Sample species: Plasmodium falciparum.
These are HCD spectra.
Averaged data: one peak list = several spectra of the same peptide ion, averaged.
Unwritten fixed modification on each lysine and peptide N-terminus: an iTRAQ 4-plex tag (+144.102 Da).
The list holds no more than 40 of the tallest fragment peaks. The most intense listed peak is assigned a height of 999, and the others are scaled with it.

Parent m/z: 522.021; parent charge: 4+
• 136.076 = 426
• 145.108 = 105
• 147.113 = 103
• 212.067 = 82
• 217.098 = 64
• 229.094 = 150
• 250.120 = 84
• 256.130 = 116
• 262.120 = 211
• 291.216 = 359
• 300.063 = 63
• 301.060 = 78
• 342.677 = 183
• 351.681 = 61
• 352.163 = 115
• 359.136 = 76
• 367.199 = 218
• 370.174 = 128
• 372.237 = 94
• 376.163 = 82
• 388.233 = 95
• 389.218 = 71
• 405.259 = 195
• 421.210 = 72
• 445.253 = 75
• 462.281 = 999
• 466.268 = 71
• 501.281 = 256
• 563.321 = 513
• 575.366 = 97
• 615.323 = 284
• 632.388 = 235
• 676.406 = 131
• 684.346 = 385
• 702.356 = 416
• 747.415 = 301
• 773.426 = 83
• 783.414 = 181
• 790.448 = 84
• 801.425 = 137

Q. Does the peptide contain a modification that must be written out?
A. No, none to report.

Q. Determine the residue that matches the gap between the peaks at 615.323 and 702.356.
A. Between the peaks lies a gap of 87.033, matching serine (S), for which the residue mass is 87.032.

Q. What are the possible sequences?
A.
- LNENSVFNNYNGIGNK: confident

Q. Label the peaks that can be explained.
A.
imm. Y	136.076
whole tag	145.108
int NN	229.094
int FN	262.120
y1	291.216
b2	372.237
int FNN	376.163
y2-NH3	388.233
y2	405.259
y3-NH3	445.253
y3	462.281
b3	501.281
y4	575.366
b4	615.323
y5	632.388
b5-H2O	684.346
b5	702.356
a6	773.426
b6-H2O	783.414
b6	801.425

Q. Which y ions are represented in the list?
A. y1, y2, y3, y4 and y5.

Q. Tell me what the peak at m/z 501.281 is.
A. m/z 501.281 is identified as b3, representing the first 3 residues (LNE), charge 1+.

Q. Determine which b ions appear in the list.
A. b2, b3, b4, b5 and b6.